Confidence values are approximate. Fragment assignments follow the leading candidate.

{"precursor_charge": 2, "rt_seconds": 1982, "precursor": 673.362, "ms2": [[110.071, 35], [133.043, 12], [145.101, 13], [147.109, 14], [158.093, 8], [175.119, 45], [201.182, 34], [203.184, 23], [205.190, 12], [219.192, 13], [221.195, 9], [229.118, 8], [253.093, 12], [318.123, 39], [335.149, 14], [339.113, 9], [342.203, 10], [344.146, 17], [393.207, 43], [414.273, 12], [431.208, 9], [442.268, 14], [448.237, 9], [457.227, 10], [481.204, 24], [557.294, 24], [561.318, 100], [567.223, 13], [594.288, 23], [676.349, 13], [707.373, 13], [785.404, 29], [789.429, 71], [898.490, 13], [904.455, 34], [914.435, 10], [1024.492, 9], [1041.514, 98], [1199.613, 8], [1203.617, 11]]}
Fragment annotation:
y1: 175.119
y2: 335.149
y3: 448.237
y4: 561.318
y5: 676.349
y6: 789.429
y7: 904.455
b1: 442.268
b2: 557.294
b4: 785.404
b4^2: 393.207
b5: 898.490
y1-NH3: 158.093
y2-NH3: 318.123
y3-NH3: 431.208
a1: 414.273
internal DL: 229.118
internal LDL: 342.203
internal DLD: 344.146
internal DLDL: 457.227
imm(H): 110.071
imm(C(cam)): 133.043
Proposed peptides:
1. (+304.21)-HDLDLIC(+57.02)R	0.99
Calculated mass: 1344.7127 Da; Bond coverage: 7 of 7; Observed mass: 1344.709 Da; Stretches of unproven order: none

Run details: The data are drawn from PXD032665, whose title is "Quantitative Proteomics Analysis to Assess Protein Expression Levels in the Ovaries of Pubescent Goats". The sample was obtained from Capra hircus. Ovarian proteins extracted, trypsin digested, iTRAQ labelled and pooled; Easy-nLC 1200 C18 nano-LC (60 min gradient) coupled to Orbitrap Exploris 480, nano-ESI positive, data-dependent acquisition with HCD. Sample conditions: strain: Anhui white goat; material: ovary; itraq mix: prepubertal and pubertal ovaries. Digested with trypsin.